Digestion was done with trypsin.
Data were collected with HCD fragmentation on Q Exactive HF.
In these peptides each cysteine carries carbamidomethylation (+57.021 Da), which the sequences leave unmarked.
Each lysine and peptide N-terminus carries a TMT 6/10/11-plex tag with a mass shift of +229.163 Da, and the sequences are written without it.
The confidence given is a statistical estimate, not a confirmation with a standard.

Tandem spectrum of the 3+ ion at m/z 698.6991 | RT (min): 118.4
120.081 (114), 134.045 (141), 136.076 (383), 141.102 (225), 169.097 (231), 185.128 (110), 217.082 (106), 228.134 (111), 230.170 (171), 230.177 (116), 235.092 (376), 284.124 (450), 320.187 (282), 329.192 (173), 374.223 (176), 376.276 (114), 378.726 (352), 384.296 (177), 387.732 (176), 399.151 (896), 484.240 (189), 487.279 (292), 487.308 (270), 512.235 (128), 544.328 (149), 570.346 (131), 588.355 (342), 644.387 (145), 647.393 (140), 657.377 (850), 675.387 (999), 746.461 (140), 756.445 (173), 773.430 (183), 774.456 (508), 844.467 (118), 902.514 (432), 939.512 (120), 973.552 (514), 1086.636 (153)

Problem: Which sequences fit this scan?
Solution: GSITSVQAIYVPADDLTD
How sure: 0.99
Alternatives: none close

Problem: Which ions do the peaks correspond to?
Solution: y1 at 134.045, y2 at 235.092, b2 at 374.223, b3 at 487.308, b4 at 588.355, b5 at 675.387, b6 at 774.456, b7 at 902.514, b8 at 973.552, b9 at 1086.636, y2-18 at 217.082, b4-18 at 570.346, b5-18 at 657.377, b6-18 at 756.445, a5 at 647.393, a6 at 746.461, int PA-28 at 141.102, int PA at 169.097, int AI at 185.128, int VQ at 228.134, int PAD at 284.124, int PADD at 399.151, int PADDL at 512.235, Y immonium at 136.076, tag ion at 230.170